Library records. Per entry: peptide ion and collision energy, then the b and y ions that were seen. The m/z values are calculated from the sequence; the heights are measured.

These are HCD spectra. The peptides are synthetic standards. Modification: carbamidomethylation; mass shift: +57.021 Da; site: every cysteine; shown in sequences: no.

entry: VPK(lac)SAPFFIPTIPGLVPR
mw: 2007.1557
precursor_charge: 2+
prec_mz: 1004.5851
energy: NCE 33
m_z: [175.119, 197.128, 272.172, 397.245, 484.277, 555.314, 638.398, 751.482, 949.583, 955.051, 1059.587, 1062.667, 1209.735, 1356.804, 1453.857, 1524.894, 1611.926, 1812.042]
int: [34, 49, 66, 266, 103, 151, 213, 16, 728, 26, 47, 165, 115, 56, 1000, 120, 221, 57]
annotation: ["y1", "b2", "y2", "b3", "b4", "b5", "y6", "y7", "y9", "y17^2+", "b9", "y10", "y11", "y12", "y13", "y14", "y15", "y16"]

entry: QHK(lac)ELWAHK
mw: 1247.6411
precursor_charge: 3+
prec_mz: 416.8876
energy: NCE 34
m_z: [147.113, 266.125, 284.172, 355.209, 466.241, 541.288, 595.283, 654.372, 783.415]
int: [807, 521, 1000, 966, 289, 737, 145, 160, 94]
annotation: ["y1", "b2", "y2", "y3", "b3", "y4", "b4", "y5", "y6"]

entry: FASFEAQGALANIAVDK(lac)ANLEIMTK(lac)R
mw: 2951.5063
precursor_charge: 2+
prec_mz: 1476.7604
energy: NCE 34
m_z: [175.119, 219.113, 306.145, 375.235, 476.283, 607.323, 720.407, 838.373, 849.450, 1076.577, 1147.614, 1347.730, 1462.757, 1632.863, 1745.947, 1859.990]
int: [1000, 301, 321, 232, 621, 491, 947, 322, 396, 621, 600, 777, 482, 764, 299, 267]
annotation: ["y1", "b2", "b3", "y2", "y3", "y4", "y5", "b8", "y6", "y8", "y9", "y10", "y11", "y13", "y14", "y15"]

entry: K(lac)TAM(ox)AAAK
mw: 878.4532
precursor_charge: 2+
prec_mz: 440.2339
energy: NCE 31
m_z: [147.113, 218.150, 260.625, 289.187, 289.652, 296.144, 302.171, 331.663, 360.224, 373.208, 507.260, 520.244, 578.297, 591.281, 662.318, 679.344]
int: [405, 321, 16, 96, 50, 21, 338, 12, 291, 91, 100, 76, 901, 75, 14, 1000]
annotation: ["y1", "y2", "b4^2+", "y3", "y6^2+", "b5^2+", "b2", "b6^2+", "y4", "b3", "y5", "b4", "y6", "b5", "b6", "y7"]

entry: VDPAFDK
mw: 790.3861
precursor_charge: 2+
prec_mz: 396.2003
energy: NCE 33
m_z: [147.113, 215.103, 262.140, 289.153, 312.155, 383.193, 409.208, 480.245, 577.298, 692.325]
int: [545, 401, 689, 489, 23, 112, 784, 807, 1000, 73]
annotation: ["y1", "b2", "y2", "y5^2+", "b3", "b4", "y3", "y4", "y5", "y6"]

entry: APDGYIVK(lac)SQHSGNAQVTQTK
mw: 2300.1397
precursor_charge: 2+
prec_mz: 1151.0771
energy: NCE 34
m_z: [147.113, 248.160, 284.124, 341.146, 376.219, 477.267, 504.209, 576.335, 617.293, 704.394, 716.361, 863.413, 946.495, 1033.527, 1170.586, 1385.677, 1585.793, 1684.861]
int: [99, 416, 146, 165, 338, 1000, 725, 323, 388, 169, 283, 194, 326, 511, 565, 505, 354, 345]
annotation: ["y1", "y2", "b3", "b4", "y3", "y4", "b5", "y5", "b6", "y6", "b7", "b16^2+", "y9", "y10", "y11", "y13", "y14", "y15"]

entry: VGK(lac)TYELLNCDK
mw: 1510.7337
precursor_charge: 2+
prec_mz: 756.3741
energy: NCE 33
m_z: [147.113, 157.097, 262.140, 357.213, 381.694, 458.261, 621.324, 863.451, 1090.578]
int: [541, 133, 153, 1000, 111, 129, 81, 177, 537]
annotation: ["y1", "b2", "y2", "b3", "y6^2+", "b4", "b5", "b7", "b9"]